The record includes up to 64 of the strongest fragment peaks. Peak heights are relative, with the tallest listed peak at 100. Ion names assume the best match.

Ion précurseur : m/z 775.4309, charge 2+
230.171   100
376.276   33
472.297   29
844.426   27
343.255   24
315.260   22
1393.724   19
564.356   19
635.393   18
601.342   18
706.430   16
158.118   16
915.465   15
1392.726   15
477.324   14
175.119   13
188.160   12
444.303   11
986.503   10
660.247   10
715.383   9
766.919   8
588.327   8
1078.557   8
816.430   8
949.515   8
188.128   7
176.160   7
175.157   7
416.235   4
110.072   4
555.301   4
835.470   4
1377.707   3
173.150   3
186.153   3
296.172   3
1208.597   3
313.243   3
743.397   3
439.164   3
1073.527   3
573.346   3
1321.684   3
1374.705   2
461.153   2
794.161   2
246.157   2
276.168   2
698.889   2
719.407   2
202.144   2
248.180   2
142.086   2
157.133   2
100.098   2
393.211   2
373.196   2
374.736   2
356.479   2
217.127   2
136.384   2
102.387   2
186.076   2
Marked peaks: 230.17 [tag ion] | 315.26 [a1] | 343.26 [b1] | 376.28 [y1] | 444.30 [a2] | 472.30 [b2] | 477.32 [y2] | 564.36 [y3] | 573.35 [a3] | 601.34 [b3] | 635.39 [y4] | 706.43 [y5] | 715.38 [b4] | 766.92 [precursor-NH3^2] | 816.43 [a5] | 835.47 [y6] | 844.43 [b5] | 915.47 [b6] | 949.52 [y7] | 986.50 [b7] | 1073.53 [b8] | 1078.56 [y8]
Candidates: {"(tmt)-LEENEAASTK(tmt)": 0.99}
Elemental formula: C60[13C]8H114N14[15N]2O24 | Monoisotopic mass: 1548.8401 Da | Precursor error: +4.6 ppm | Intensity explained: 68% | Bonds covered: 9 of 9 | Protein: SUMO-activating enzyme subunit 2 (Uba2, Q9Z1F9) | Location: 612-621 | Neutral mass: 1548.847 Da

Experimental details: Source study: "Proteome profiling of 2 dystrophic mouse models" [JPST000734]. The material is from Mus musculus. Protein digestion was performed with trypsin. Run on Q Exactive, fragmented with HCD.